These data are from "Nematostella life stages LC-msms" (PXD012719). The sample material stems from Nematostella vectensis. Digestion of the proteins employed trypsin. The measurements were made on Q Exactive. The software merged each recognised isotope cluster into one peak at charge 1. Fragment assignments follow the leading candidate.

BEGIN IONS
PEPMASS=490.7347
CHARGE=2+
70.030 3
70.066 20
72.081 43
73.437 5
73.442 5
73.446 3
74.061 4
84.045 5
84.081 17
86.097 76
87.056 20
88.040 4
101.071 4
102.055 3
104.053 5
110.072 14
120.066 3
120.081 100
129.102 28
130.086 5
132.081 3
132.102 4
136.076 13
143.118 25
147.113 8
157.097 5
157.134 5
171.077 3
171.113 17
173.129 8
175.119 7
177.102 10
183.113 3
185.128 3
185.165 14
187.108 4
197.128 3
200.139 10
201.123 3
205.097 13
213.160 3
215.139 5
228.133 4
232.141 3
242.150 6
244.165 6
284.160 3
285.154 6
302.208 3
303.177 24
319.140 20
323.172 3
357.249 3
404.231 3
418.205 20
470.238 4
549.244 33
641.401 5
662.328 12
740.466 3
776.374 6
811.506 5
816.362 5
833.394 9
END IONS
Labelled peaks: 175.119: y1 +R, 232.141: y2 +G, 303.177: y3 +A, 418.205: y4 +D, 549.244: y5 +M, 662.328: y6 +L, 776.374: y7 +N, 833.394: y8 +G, 205.097: b2 +FG, 319.140: b3 +N, 816.362: y8-NH3, 177.102: a2, 200.139: internal NL-CO, 228.133: internal NL, 285.154: internal GNL, 86.097: Imm-L/I, 87.056: Imm-N, 88.040: Imm-D, 104.053: Imm-M, 120.081: Imm-F
Interpretation: FGNLMDAGR
Match confidence: 0.99
Theoretical neutral mass: 979.4546 Da | Matched intensity: 54% | Backbone bonds with an ion: 8 of 8 | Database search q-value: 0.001 | Protein: phosphoglucomutase (alpha-D-glucose-1,6-bisphosphate-dependent) (NEMVEDRAFT_v1g235307, A7SDH5) | Precursor neutral mass: 979.455 Da